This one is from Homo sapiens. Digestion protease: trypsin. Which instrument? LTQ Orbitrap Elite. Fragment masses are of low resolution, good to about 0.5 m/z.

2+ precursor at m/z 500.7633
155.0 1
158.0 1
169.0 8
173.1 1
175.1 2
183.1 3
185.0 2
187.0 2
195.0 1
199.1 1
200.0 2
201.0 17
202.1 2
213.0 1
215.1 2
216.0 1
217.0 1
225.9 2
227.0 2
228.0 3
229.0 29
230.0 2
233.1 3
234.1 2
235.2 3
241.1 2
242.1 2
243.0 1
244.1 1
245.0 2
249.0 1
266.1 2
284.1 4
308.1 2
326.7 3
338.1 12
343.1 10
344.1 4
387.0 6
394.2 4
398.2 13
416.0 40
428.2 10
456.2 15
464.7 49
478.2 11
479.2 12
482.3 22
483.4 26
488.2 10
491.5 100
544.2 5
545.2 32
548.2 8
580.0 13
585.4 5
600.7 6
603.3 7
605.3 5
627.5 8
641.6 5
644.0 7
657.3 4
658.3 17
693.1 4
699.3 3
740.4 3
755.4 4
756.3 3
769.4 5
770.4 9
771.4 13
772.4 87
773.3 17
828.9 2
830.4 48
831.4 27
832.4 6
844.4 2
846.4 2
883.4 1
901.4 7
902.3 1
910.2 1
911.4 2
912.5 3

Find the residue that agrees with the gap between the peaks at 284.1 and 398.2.
Subtraction gives 114.1, which matches the residue mass of asparagine (N) (114.0).

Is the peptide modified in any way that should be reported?
Yes, it bears a heavy SILAC label on K8.

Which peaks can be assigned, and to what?
- y2, 284.1
- y3, 398.2
- y4, 545.2
- y5, 658.3
- y6, 772.4
- y7, 901.4
- b2, 229.0
- b3, 343.1
- b4, 456.2
- b5, 603.3
- b7, 846.4
- y2-H2O, 266.1
- y6-NH3, 755.4
- b6-H2O, 699.3
- a2, 201.0
- a4, 428.2
- precursor-H2O^2, 491.5
- y6 M+1, 773.3
- y7 M+1, 902.3

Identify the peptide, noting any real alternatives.
VENLFNEK(+8)
Confidence: high, 99%
Close rivals: n/a

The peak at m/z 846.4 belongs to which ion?
m/z 846.4 is labelled b7, which refers to the first 7 residues (VENLFNE), charge 1+.

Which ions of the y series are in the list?
y2, y3, y4, y5, y6 and y7.